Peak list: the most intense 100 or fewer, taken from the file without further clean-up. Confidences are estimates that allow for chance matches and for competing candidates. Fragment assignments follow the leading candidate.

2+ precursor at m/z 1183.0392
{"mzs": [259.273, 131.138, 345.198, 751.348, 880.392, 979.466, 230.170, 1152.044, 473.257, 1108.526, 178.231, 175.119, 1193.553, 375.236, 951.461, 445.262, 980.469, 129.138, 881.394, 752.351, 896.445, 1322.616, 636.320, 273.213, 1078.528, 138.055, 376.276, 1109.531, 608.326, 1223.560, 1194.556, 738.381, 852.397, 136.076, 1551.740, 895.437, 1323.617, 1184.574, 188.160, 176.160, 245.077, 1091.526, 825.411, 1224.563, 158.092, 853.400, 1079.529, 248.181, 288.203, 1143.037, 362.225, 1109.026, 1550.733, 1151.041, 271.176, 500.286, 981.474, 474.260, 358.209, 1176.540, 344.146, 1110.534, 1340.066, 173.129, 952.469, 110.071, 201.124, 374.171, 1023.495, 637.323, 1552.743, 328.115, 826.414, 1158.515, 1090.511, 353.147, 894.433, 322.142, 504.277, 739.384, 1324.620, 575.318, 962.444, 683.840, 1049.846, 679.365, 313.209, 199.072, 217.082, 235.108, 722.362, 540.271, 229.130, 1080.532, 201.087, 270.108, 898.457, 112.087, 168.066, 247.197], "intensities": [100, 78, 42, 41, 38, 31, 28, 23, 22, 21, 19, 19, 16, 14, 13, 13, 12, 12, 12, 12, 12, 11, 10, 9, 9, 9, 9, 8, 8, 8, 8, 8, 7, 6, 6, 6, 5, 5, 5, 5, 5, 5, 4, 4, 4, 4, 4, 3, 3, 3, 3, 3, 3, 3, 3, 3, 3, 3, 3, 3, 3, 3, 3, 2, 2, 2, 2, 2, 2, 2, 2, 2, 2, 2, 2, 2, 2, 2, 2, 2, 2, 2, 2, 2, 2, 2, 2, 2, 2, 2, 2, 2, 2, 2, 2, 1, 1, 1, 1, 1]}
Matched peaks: y1 +R (175.119), y2 +L (288.203), y3 +S (375.236), y4 +E (504.277), y5 +A (575.318), y6 +Y (738.381), y7 +S (825.411), y8 +A (896.445), b1 +(tmt)-D (345.198), b2 +Q (473.257), b3 +Y (636.320), b4 +D (751.348), b5 +E (880.392), b6 +V (979.466), b7 +V (1078.528), b8 +D (1193.553), y1-17 (158.092), y2-17 (271.176), y3-17 (358.209), y10-64 (1108.526), y11-64 (1223.560), y14-64 (1550.733), b8-17 (1176.540), a2 (445.262), a3 (608.326), a5 (852.397), a6 (951.461), precursor-64(2+) (1151.041), int(SL-28) (173.129), int(ES-18) (199.072), int(AE) (201.087), int(SL) (201.124), int(ES) (217.082), int(YA) (235.108), int(DE) (245.077), int(ASY) (322.142), int(DEV) (344.146), imm. R-17 (112.087), imm. Y (136.076), intact tag (230.170), reporter ion (129.138), reporter ion (131.138), b2+i (474.260), b3+i (637.323), y6+i (739.384), b4+i (752.351), y7+i (826.414), a5+i (853.400), b5+i (881.394), a6+i (952.469), b6+i (980.469), b6+2i (981.474), b7+i (1079.529), b7+2i (1080.532), y10-64+i (1109.531), y10-64+2i (1110.534), b8+i (1194.556), y11-64+i (1224.563)
Proposed peptide: (tmt)-DQYDEVVDEM(ox)ASYAESLR (confident, 99%)
Modifications: a TMT 6/10/11-plex tag on the N-terminus and oxidation on M10; Precursor error: +0.3 ppm; Share of listed intensity explained: 68%; Backbone bonds with an ion: 16 of 17; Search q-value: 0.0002; Protein: Putative aldehyde dehydrogenase DhaS (dhaS, O34660); Protein positions: 311-328; Precursor neutral mass: 2364.064 Da

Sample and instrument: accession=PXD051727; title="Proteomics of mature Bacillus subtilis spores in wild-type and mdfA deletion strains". The sample analysed here came from Bacillus subtilis PY79. Recorded for this sample: strain: PY79; material: mature spores; extract: high pH reversed-phase peptide fraction; fraction: 1. The enzyme used for digestion was trypsin. Source instrument: Orbitrap Fusion.